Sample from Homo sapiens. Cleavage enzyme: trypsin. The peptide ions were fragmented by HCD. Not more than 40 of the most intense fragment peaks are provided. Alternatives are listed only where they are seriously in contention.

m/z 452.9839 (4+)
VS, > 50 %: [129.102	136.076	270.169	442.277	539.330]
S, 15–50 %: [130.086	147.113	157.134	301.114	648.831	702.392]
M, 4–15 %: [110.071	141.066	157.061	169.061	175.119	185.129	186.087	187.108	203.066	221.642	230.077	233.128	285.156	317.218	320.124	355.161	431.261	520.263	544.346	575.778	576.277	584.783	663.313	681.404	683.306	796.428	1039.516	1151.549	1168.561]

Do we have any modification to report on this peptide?
None.

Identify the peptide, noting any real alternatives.
LANDVKENEDHLNGLK
Conf.: 99%

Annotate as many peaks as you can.
imm(H) 110.071 | y1-18 129.102 | y1-17 130.086 | y1 147.113 | a2 157.134 | b2 185.129 | LNG internal 285.156 | AND internal 301.114 | y3 317.218 | y4 431.261 | y9(2+) 520.263 | y5 544.346 | y10-18(2+) 575.778 | y10-18(2+) M+1 576.277 | y10(2+) 584.783 | y11(2+) 648.831 | y6 681.404 | y7 796.428 | y9 1039.516 | y10 1168.561

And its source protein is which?
Laminin subunit alpha-2 (LAMA2, P24043), residues 1984 to 1999.